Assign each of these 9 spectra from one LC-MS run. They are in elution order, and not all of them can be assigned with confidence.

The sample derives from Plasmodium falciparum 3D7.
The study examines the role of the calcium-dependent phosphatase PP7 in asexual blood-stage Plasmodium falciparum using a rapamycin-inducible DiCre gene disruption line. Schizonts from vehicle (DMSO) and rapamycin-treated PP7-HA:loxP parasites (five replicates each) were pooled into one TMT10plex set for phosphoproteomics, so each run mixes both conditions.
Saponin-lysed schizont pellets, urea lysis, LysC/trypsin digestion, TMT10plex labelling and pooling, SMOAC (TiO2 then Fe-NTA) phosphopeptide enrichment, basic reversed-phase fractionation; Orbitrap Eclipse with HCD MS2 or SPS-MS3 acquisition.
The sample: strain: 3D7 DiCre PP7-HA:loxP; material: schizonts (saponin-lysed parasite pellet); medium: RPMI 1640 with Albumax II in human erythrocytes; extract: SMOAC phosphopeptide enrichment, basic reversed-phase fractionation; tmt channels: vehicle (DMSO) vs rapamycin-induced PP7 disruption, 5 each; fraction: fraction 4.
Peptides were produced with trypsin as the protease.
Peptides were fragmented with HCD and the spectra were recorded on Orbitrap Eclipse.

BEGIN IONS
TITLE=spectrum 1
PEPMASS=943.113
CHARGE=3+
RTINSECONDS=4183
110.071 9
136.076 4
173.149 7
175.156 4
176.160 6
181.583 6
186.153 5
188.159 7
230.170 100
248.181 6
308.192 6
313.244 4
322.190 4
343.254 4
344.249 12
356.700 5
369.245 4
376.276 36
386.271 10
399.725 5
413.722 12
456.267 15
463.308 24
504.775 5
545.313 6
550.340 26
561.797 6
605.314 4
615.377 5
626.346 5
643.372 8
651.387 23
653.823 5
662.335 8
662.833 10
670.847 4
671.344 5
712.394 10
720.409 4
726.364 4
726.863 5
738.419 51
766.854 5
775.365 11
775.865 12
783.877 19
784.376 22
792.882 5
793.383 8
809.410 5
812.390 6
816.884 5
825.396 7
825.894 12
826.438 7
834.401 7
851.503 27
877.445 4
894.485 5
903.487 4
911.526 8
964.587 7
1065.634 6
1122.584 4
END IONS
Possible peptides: {"[TMT6plex]-RQQ[Deamidated]SNIS[Phospho]NS[Phospho]NQDTLLSTSSK[TMT6plex]": 0.60, "[TMT6plex]-RQ[Deamidated]QSNIS[Phospho]NS[Phospho]NQDTLLSTSSK[TMT6plex]": 0.30}
Ion assignments (top candidate): {"230.170": "whole tag", "738.419": "y5+", "376.276": "y1+", "851.503": "y6+", "550.340": "y3+", "463.308": "y2+", "651.387": "y4+", "413.722": "b5-H2O++", "712.394": "b4-H2O+", "386.271": "b1+", "643.372": "b3+", "826.438": "b5-H2O+", "964.587": "y7+", "1065.634": "y8+", "356.700": "b4-H2O++", "626.346": "b3-NH3+", "615.377": "a3+", "322.190": "b3++", "720.409": "y5-H2O+"}

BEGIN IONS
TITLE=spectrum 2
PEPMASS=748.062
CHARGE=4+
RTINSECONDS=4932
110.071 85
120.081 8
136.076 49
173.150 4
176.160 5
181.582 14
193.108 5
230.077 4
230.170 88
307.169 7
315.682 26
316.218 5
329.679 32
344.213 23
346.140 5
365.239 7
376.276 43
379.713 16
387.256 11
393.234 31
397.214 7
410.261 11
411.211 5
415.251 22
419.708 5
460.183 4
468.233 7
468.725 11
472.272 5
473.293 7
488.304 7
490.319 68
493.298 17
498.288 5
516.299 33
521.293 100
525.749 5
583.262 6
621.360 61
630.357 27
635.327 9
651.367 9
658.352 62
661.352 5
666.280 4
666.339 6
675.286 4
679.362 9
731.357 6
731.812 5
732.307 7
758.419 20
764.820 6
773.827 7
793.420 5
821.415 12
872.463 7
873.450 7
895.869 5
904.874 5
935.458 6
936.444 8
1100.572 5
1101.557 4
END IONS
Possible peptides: {"[TMT6plex]-YQHYN[Deamidated]NDS[Phospho]DNT[Phospho]FDLNHMNK[TMT6plex]": 0.45, "[TMT6plex]-YQHYNN[Deamidated]DS[Phospho]DNT[Phospho]FDLNHMNK[TMT6plex]": 0.40, "none of these": 0.15}
Ion assignments (top candidate): {"521.293": "b2+", "230.170": "whole tag", "110.071": "immonium H", "490.319": "y2+", "658.352": "b3+", "621.360": "y3+", "136.076": "immonium Y", "376.276": "y1+", "329.679": "b3++", "393.234": "b1+", "630.357": "a3+", "758.419": "y4+", "493.298": "a2+", "379.713": "y4++", "821.415": "b4+", "468.725": "b5++", "936.444": "b5+", "120.081": "immonium F", "473.293": "y2-NH3+", "365.239": "a1+", "732.307": "b10-H3PO4++", "872.463": "y5+", "583.262": "b7++", "525.749": "b6++", "411.211": "b4++", "1100.572": "y7+", "793.420": "a4+", "675.286": "b9-H3PO4++", "230.077": "internal-N[Deamidated]N"}

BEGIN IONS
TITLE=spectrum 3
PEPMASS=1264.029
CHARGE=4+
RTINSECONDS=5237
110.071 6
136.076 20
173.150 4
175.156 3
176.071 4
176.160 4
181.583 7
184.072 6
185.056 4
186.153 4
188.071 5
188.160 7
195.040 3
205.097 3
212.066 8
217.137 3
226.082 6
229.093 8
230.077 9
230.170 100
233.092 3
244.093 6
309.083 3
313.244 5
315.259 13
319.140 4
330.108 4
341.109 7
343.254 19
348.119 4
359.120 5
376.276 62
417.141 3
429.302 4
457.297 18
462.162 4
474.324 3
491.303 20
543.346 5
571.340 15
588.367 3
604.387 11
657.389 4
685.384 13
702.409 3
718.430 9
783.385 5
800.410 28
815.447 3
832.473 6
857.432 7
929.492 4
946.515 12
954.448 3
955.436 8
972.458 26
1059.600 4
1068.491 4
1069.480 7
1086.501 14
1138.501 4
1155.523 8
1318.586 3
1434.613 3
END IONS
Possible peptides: {"[TMT6plex]-LNNNDGDNS[Phospho]YDNENDMINNDYNERHS[Phospho]GNNSYINNNLDK[TMT6plex] with an M+2 precursor": 0.25, "[TMT6plex]-LNNNDGDNS[Phospho]YDNENDMINNDYNERHSGNNS[Phospho]YINNNLDK[TMT6plex] with an M+2 precursor": 0.20, "[TMT6plex]-LNNNDGDNS[Phospho]YDNENDMINNDY[Phospho]NERHSGNNSYINNNLDK[TMT6plex] with an M+2 precursor": 0.10, "[TMT6plex]-LNNNDGDNS[Phospho]YDNENDMINNDYNERHSGNNSY[Phospho]INNNLDK[TMT6plex] with an M+2 precursor": 0.10, "none of these": 0.35}
Too few site-determining ions to place the modification firmly.
Ion assignments (top candidate): {"230.170": "whole tag", "376.276": "y1+", "800.410": "b5+", "972.458": "b7+", "491.303": "y2+", "136.076": "immonium Y", "343.254": "b1+", "457.297": "b2+", "571.340": "b3+", "1086.501": "b8+", "685.384": "b4+", "315.259": "a1+", "946.515": "y6+", "604.387": "y3+", "230.077": "internal-ND", "718.430": "y4+", "229.093": "internal-NN", "1155.523": "b9-H3PO4+", "955.436": "b7-NH3+", "857.432": "b6+", "1069.480": "b8-NH3+", "341.109": "internal-DNE-H2O", "832.473": "y5+", "110.071": "immonium H", "226.082": "internal-NE-H2O", "244.093": "internal-NE", "543.346": "a3+", "783.385": "b5-NH3+", "359.120": "internal-DNE", "1059.600": "y7+", "657.389": "a4+", "1068.491": "b8-H2O+", "929.492": "y6-NH3+", "429.302": "a2+", "1318.586": "b10-H3PO4+", "954.448": "b7-H2O+", "815.447": "y5-NH3+"}

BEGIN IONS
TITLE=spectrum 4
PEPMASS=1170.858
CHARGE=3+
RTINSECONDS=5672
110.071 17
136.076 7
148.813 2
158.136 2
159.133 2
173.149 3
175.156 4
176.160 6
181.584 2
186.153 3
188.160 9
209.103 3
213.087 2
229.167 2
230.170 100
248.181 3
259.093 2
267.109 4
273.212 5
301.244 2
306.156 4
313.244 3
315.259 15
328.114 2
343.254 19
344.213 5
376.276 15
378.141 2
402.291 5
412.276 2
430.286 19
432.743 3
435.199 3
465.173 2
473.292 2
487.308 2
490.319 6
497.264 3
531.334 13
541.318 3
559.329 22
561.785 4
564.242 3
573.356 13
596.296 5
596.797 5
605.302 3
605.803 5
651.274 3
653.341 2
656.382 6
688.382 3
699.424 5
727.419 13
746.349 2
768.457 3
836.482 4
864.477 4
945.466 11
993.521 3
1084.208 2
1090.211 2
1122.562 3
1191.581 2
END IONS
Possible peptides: {"[TMT6plex]-LSEPAHEES[Phospho]IYFTYRS[Phospho]VTPC[Carbamidomethyl]DM[Oxidation]NK[TMT6plex] with an M+2 precursor": 0.25, "[TMT6plex]-LSEPAHEES[Phospho]IYFTY[Phospho]RSVTPC[Carbamidomethyl]DM[Oxidation]NK[TMT6plex] with an M+2 precursor": 0.15, "[TMT6plex]-LSEPAHEES[Phospho]IYFT[Phospho]YRSVTPC[Carbamidomethyl]DM[Oxidation]NK[TMT6plex] with an M+2 precursor": 0.15, "[TMT6plex]-LSEPAHEES[Phospho]IY[Phospho]FTYRSVTPC[Carbamidomethyl]DM[Oxidation]NK[TMT6plex] with an M+2 precursor": 0.15, "none of these": 0.30}
Too few site-determining ions to place the modification firmly.
Ion assignments (top candidate): {"230.170": "whole tag", "559.329": "b3+", "343.254": "b1+", "430.286": "b2+", "110.071": "immonium H", "376.276": "y1+", "315.259": "a1+", "573.356": "y3-CH4SO+", "727.419": "b5+", "531.334": "a3+", "945.466": "y6-CH4SO+", "136.076": "immonium Y", "656.382": "b4+", "490.319": "y2+", "699.424": "a5+", "596.797": "b9-H3PO4++ isotope", "596.296": "b9-H3PO4++", "402.291": "a2+", "561.785": "b8++", "864.477": "b6+", "267.109": "internal-HE", "836.482": "a6+", "306.156": "internal-PAH", "993.521": "b7+", "432.743": "b6++", "497.264": "b7++", "541.318": "b3-H2O+", "688.382": "y4-CH4SO+", "435.199": "internal-EPAH", "209.103": "internal-AH", "564.242": "internal-PAHEE", "1122.562": "b8+", "412.276": "b2-H2O+", "473.292": "y2-NH3+", "259.093": "internal-EE", "1191.581": "b9-H3PO4+", "465.173": "internal-S[Phospho]VTP"}

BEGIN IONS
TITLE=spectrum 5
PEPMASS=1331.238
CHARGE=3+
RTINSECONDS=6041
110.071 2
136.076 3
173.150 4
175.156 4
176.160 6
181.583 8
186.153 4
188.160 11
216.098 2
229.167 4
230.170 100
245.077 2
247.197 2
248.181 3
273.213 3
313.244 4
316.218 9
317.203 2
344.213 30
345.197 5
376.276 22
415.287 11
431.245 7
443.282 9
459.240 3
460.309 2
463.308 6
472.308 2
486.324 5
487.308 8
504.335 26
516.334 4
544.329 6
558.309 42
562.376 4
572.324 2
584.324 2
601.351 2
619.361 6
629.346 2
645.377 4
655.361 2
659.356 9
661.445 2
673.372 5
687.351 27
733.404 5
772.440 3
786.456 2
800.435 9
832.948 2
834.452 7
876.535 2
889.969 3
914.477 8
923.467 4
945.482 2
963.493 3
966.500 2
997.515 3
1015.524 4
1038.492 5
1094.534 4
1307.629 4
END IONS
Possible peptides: {"[TMT6plex]-NVDEINTYEK[TMT6plex]NS[Phospho]T[Phospho]FS[Phospho]NNNDMETNDQK[TMT6plex]": 0.85, "none of these": 0.15}
Ion assignments: {"230.170": "whole tag", "558.309": "b3+", "344.213": "b1+", "687.351": "b4+", "504.335": "y2+", "376.276": "y1+", "415.287": "a2+", "316.218": "a1+", "443.282": "b2+", "800.435": "b5+", "659.356": "a4+", "487.308": "y2-NH3+", "914.477": "b6+", "834.452": "y5+", "619.361": "y3+", "733.404": "y4+", "486.324": "y2-H2O+", "1094.534": "y7+", "1015.524": "b7+", "1307.629": "b9+", "772.440": "a5+", "889.969": "b11++", "997.515": "b7-H2O+", "136.076": "immonium Y", "963.493": "y6+", "601.351": "y3-H2O+", "832.948": "b10++", "472.308": "internal-K[TMT6plex]N", "245.077": "internal-DE", "945.482": "y6-H2O+", "216.098": "internal-NT"}

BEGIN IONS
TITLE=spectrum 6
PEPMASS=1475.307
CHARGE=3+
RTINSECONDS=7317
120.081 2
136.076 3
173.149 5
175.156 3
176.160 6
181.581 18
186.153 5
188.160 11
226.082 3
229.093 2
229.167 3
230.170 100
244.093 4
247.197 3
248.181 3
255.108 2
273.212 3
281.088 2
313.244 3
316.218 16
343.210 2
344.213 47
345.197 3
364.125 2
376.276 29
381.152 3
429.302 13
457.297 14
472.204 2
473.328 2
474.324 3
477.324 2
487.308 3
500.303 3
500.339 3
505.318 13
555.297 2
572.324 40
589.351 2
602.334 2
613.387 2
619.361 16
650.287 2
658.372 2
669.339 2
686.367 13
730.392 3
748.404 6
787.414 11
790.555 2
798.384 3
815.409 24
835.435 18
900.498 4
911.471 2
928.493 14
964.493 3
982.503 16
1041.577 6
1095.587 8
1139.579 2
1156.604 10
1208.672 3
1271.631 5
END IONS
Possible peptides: {"[TMT6plex]-NIDNELIDDRYNESNNNC[Carbamidomethyl]S[Phospho]ETS[Phospho]NNLLFSENEK[TMT6plex] with an M+1 precursor": 0.15, "[TMT6plex]-NIDNELIDDRYNES[Phospho]NNNC[Carbamidomethyl]SETS[Phospho]NNLLFSENEK[TMT6plex] with an M+1 precursor": 0.10, "[TMT6plex]-NIDNELIDDRY[Phospho]NESNNNC[Carbamidomethyl]SETS[Phospho]NNLLFSENEK[TMT6plex] with an M+1 precursor": 0.10, "[TMT6plex]-NIDNELIDDRYNES[Phospho]NNNC[Carbamidomethyl]S[Phospho]ETSNNLLFSENEK[TMT6plex] with an M+1 precursor": 0.10, "none of these": 0.55}
Too few site-determining ions to place the modification firmly.
Ion assignments (top candidate): {"230.170": "whole tag", "344.213": "b1+", "572.324": "b3+", "376.276": "y1+", "815.409": "b5+", "835.435": "y5+", "619.361": "y3+", "316.218": "a1+", "982.503": "y6+", "928.493": "b6+", "457.297": "b2+", "429.302": "a2+", "505.318": "y2+", "686.367": "b4+", "787.414": "a5+", "1156.604": "b8+", "1095.587": "y7+", "1041.577": "b7+", "748.404": "y4+", "1271.631": "b9+", "900.498": "a6+", "244.093": "internal-NE", "487.308": "y2-H2O+", "730.392": "y4-H2O+", "798.384": "b5-NH3+", "1208.672": "y8+", "964.493": "y6-H2O+", "226.082": "internal-NE-H2O", "136.076": "immonium Y", "555.297": "b3-NH3+", "120.081": "immonium F", "602.334": "y3-NH3+", "658.372": "a4+", "472.204": "internal-IDNE", "911.471": "b6-NH3+", "229.093": "internal-NN", "669.339": "b4-NH3+", "1139.579": "b8-NH3+"}

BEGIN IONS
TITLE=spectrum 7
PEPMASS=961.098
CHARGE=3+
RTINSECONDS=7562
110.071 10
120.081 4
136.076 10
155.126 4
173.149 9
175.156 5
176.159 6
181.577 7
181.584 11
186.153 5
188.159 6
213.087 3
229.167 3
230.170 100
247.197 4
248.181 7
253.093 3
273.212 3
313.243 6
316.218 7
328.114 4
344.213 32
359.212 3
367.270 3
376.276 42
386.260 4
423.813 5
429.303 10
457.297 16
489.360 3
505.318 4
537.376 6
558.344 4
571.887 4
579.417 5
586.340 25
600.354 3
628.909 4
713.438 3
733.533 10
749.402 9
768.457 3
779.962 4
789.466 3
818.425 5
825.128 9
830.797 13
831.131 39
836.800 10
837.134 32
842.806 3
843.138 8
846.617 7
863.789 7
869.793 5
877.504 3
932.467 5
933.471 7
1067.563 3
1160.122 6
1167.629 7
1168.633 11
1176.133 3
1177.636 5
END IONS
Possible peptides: {"[TMT6plex]-NIEYS[Phospho]NS[Phospho]S[Phospho]YNS[Phospho]NIIK[TMT6plex]K[TMT6plex]": 0.45, "[TMT6plex]-NIEYS[Phospho]NSS[Phospho]Y[Phospho]NS[Phospho]NIIK[TMT6plex]K[TMT6plex]": 0.25, "[TMT6plex]-NIEYS[Phospho]NS[Phospho]SY[Phospho]NS[Phospho]NIIK[TMT6plex]K[TMT6plex]": 0.20, "[TMT6plex]-NIEYSNS[Phospho]S[Phospho]Y[Phospho]NS[Phospho]NIIK[TMT6plex]K[TMT6plex]": 0.05}
Too few site-determining ions to place the modification firmly.
Ion assignments (top candidate): {"230.170": "whole tag", "376.276": "y1+", "344.213": "b1+", "586.340": "b3+", "457.297": "b2+", "429.303": "a2+", "733.533": "y2+", "136.076": "immonium Y", "749.402": "b4+", "846.617": "y3+", "316.218": "a1+", "537.376": "y5++", "423.813": "y3++", "818.425": "b5-H3PO4+", "932.467": "b6-H3PO4+", "558.344": "a3+", "571.887": "y6-H3PO4++", "628.909": "y7-H3PO4++", "367.270": "y2++"}

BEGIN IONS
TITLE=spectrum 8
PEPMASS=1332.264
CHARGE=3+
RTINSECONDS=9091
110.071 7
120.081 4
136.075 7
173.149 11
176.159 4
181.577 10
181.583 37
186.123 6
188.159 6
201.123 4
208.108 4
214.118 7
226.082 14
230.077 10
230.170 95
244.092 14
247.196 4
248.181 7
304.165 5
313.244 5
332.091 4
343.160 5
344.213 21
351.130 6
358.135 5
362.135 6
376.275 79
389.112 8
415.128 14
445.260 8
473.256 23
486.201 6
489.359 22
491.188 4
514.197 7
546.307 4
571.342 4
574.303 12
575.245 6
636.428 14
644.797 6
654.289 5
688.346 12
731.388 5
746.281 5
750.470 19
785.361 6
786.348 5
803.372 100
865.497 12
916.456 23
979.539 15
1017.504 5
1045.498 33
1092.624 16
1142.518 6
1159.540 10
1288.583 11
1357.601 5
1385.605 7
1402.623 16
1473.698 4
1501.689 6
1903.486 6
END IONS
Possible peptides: {"[TMT6plex]-NETNDLENENVVTS[Phospho]M[Oxidation]DVS[Phospho]YENVLNDNFIK[TMT6plex] with an M+1 precursor": 0.25, "[TMT6plex]-NETNDLENENVVT[Phospho]S[Phospho]M[Oxidation]DVSYENVLNDNFIK[TMT6plex] with an M+1 precursor": 0.20, "[TMT6plex]-NETNDLENENVVT[Phospho]SM[Oxidation]DVS[Phospho]YENVLNDNFIK[TMT6plex] with an M+1 precursor": 0.15, "[TMT6plex]-NETNDLENENVVTS[Phospho]M[Oxidation]DVSY[Phospho]ENVLNDNFIK[TMT6plex] with an M+1 precursor": 0.15, "none of these": 0.25}
Too few site-determining ions to place the modification firmly.
Ion assignments (top candidate): {"803.372": "b5+", "230.170": "whole tag", "376.275": "y1+", "1045.498": "b7+", "473.256": "b2+", "916.456": "b6+", "489.359": "y2+", "344.213": "b1+", "750.470": "y4+", "1092.624": "y7+", "1402.623": "b10+", "979.539": "y6+", "226.082": "internal-EN-H2O", "244.092": "internal-EN", "636.428": "y3+", "865.497": "y5+", "574.303": "b3+", "688.346": "b4+", "1288.583": "b9+", "1159.540": "b8+", "230.077": "internal-ND", "445.260": "a2+", "136.075": "immonium Y", "1385.605": "b10-NH3+", "214.118": "internal-NV", "186.123": "internal-NV-CO", "1142.518": "b8-NH3+", "362.135": "internal-M[Oxidation]DV", "785.361": "b5-H2O+", "1501.689": "b11+", "343.160": "internal-NDL", "786.348": "b5-NH3+", "1017.504": "a7+", "358.135": "internal-NEN", "1473.698": "a11+", "546.307": "a3+", "120.081": "immonium F", "491.188": "internal-NDNF", "201.123": "internal-VT"}

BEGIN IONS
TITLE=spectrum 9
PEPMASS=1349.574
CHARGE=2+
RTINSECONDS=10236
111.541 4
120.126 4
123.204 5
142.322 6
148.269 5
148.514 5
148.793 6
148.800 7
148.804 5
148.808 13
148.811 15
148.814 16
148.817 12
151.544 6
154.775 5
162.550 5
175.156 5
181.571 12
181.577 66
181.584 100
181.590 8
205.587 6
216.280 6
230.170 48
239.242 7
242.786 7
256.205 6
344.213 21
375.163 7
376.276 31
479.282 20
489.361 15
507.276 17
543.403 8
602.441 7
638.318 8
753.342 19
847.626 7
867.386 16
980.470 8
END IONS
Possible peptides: {"[TMT6plex]-NYMDNLES[Phospho]S[Phospho]T[Phospho]EDDIIIK[TMT6plex]": 0.90}
Ion assignments: {"230.170": "whole tag", "376.276": "y1+", "344.213": "b1+", "479.282": "a2+", "753.342": "b4+", "507.276": "b2+", "867.386": "b5+", "489.361": "y2+", "980.470": "b6+", "638.318": "b3+", "602.441": "y3+"}